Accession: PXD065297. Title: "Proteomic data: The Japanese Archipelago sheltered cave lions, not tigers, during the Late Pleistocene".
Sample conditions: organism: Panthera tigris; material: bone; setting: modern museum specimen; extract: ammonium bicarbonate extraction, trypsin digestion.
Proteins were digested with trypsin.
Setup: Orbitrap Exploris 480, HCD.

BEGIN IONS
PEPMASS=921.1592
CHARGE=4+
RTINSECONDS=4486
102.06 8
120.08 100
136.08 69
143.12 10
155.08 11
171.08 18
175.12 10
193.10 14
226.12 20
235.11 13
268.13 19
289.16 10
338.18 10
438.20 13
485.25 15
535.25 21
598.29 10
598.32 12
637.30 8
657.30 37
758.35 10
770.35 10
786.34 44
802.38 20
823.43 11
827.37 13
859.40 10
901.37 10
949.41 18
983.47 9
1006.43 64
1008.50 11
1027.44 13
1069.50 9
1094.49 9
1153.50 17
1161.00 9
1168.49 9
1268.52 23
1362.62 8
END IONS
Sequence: GSQGSQGPAGPP[Oxidation]GPP[Oxidation]GPP[Oxidation]GPP[Oxidation]GPSGGGYDFGYEGDFYR
Confidence: 35%
Precursor neutral mass: 3680.608 Da
Assigned peaks: 175.12 y1, 338.18 y2, 485.25 y3, 657.30 y5, 786.34 y6, 949.41 y7, 1006.43 y8, 1153.50 y9, 1268.52 y10, 1027.44 y19^2, 1161.00 y22^2, 770.35 b9, 827.37 b10, 1094.49 b13, 155.08 internal GP, 171.08 internal P[Oxidation]G, 226.12 internal GPA, 268.13 internal GPP[Oxidation], 438.20 internal P[Oxidation]GPP[Oxidation]G, 535.25 internal PP[Oxidation]GPP[Oxidation]G, 102.06 imm E, 120.08 imm F, 136.08 imm Y